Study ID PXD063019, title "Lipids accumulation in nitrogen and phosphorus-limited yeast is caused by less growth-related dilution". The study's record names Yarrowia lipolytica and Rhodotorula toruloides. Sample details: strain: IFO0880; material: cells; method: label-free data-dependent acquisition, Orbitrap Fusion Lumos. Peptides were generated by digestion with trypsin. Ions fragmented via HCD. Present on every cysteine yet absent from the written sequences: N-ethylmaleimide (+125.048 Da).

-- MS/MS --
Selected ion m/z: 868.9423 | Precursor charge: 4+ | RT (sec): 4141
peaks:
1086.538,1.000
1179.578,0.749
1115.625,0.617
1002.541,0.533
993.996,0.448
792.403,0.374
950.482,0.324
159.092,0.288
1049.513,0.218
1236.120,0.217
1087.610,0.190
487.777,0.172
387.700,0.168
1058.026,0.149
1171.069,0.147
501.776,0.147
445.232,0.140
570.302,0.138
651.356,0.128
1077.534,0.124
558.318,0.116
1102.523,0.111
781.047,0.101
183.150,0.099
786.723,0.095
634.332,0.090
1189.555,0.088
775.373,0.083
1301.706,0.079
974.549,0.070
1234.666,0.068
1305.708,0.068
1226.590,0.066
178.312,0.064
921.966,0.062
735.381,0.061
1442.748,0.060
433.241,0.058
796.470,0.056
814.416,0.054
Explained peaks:
159.092,immonium W
387.700,b7-H2O 2+
433.241,y4
445.232,b8 2+
501.776,b9 2+
558.318,b10 2+
570.302,y5
634.332,b5
651.356,b11 2+
735.381,b6
775.373,b7-NH3
786.723,y21 3+
792.403,b7
796.470,y7
814.416,y14 2+
921.966,y16 2+
950.482,y17 2+
974.549,a9
993.996,y18 2+
1002.541,b9
1049.513,y19-NH3 2+
1058.026,y19 2+
1077.534,y20-H2O 2+
1086.538,y20 2+
1115.625,b10
1171.069,y21-NH3 2+
1179.578,y21 2+
1234.666,y10
1236.120,y22 2+
1301.706,b11
1305.708,y11
1442.748,y12
Candidate: RVSYQTGPIIWGQSGTNGQHAFYQLIHQGTK
Match confidence: high
Could also be: -
Chemical formula: C156H234N46O45; Matched intensity: 89%; Backbone bonds with an ion: 18 of 30; Measured neutral mass: 3471.740 Da; Residues the ladder does not order: R1-Q5, T16-N17, G18-Q19, F22-Q24, Q28-K31